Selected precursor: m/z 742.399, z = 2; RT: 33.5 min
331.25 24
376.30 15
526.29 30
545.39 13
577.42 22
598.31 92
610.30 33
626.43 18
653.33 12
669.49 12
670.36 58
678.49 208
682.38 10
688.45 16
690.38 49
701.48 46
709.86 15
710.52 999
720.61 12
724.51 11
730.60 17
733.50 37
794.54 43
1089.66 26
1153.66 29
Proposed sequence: [TMT6plex]-TPM[Oxidation]DM[Oxidation]GTIK[TMT6plex]
ID confidence: fairly confident, 90%
PTMs: a TMT 6/10/11-plex tag on the N-terminus, oxidation on M3, oxidation on M5 and a TMT 6/10/11-plex tag on K9
Molecular formula: C57[13C]8H112N12[15N]2O20S2
Intensity explained: 12%
Backbone bonds with an ion: 3 of 8
Protein match: Bromodomain-containing protein 4 (BRD4, O60885)
Observed mass: 1482.783 Da
Order taken from the database: P2-D4, M5-I8
Fragment ions:
331.25 24 b(1)
376.30 15 y(1)
526.29 30 n/a
545.39 13 n/a
577.42 22 y(8)++
598.31 92 n/a
610.30 33 n/a
626.43 18 n/a
653.33 12 n/a
669.49 12 n/a
670.36 58 n/a
678.49 208 n/a
682.38 10 n/a
688.45 16 n/a
690.38 49 b(4)
701.48 46 n/a
709.86 15 n/a
710.52 999 n/a
720.61 12 n/a
724.51 11 n/a
730.60 17 n/a
733.50 37 prec-H2O++
794.54 43 y(5)
1089.66 26 n/a
1153.66 29 y(8)

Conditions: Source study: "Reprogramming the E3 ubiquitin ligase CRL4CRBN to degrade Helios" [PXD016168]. The analysed material came from Homo sapiens. Conditions of this sample: run type: fraction series; strain: Jurkat; material: cells; health: T-cell acute lymphoblastic leukemia cell line; time: 4 hours; tmt channels: vehicle (DMSO) x3, ALV1 1 µM, ALV2 1 µM; fraction: 19. The sample was digested using trypsin. Instrument: Orbitrap Fusion Lumos (fragmentation by CID). MS2 resolution: low (0.5 m/z tolerance).